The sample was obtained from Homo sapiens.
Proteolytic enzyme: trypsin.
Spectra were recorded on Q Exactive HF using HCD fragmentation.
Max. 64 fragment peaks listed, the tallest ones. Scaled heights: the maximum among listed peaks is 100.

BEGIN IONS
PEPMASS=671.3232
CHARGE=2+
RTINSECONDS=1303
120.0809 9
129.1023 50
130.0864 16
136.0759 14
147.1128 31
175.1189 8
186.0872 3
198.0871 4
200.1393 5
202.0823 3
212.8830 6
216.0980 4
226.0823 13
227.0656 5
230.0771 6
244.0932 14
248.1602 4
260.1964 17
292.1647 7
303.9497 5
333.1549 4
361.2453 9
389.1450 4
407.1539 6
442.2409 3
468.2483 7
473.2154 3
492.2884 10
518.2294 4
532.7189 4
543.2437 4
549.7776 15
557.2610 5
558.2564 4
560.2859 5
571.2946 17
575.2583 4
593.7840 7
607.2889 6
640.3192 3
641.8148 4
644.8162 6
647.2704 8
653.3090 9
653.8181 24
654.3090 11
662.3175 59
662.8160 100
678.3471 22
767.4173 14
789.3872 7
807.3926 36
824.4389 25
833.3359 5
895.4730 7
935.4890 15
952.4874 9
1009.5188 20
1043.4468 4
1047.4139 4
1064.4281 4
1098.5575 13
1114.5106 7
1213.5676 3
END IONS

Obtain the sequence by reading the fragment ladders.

With m/z 671.3232 and charge 2+, the precursor has a neutral mass of 1340.632 Da.

y ladder (C-terminus first), start = water + proton (19.018):
y1 147.1128: +128.0950 = K
y2 260.1964: +113.0836 = L/I
y3 361.2453: +101.0489 = T
y4 492.2884: +131.0431 = M
y6 678.3471: +186.0587 = maybe A + D, or E + G; order not shown
y7 807.3926: +129.0455 = E
y8 935.4890: +128.0964 = K
y9 1098.5575: +163.0685 = Y
y10 1213.5676: +115.0101 = D
Gap from the last y ion to MH+: 128.07 = Q

Here is the b series, read from the N-terminus and starting from a proton (1.007):
b2 244.0932: +243.0859 = maybe D + Q, or E + N, or G + W; order not shown
b3 407.1539: +163.0607 = Y

Partial sequence: QDYKE(186.0587 Da)MTLK. L stands for leucine or isoleucine, which have the same mass.

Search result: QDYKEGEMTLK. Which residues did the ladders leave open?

- GE: calculated 186.064, observed 186.0587
Peptide mass: 1340.628 Da (calculated).

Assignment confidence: 99%
Matched peaks: y1-H2O = 129.1023 | y1-NH3 = 130.0864 | immonium Y = 136.0759 | y1 = 147.1128 | a2 = 216.0980 | b2-H2O = 226.0823 | b2-NH3 = 227.0656 | b2 = 244.0932 | y2 = 260.1964 | YK internal = 292.1647 | y3 = 361.2453 | b3-H2O = 389.1450 | b3 = 407.1539 | y8++ = 468.2483 | y4 = 492.2884 | b4-NH3 = 518.2294 | b9-H2O++ = 532.7189 | y9++ = 549.7776 | y10++ = 607.2889 | b5-NH3 = 647.2704 | parent-H2O++ = 662.3175 | parent-NH3++ = 662.8160 | y6 = 678.3471 | y7-H2O = 789.3872 | y7 = 807.3926 | b7-NH3 = 833.3359 | y8 = 935.4890 | b9-H2O = 1064.4281 | y9 = 1098.5575 | y10 = 1213.5676
Probably mixed in: FGQGGAGPVGGQGPR, charge 2, m/z 671.34; its peaks: y1 = 175.1189 | b3 = 333.1549 | y6 = 571.2946 | b7 = 575.2583 | y8 = 767.4173 | y9 = 824.4389 | y10 = 895.4730 | y12 = 1009.5188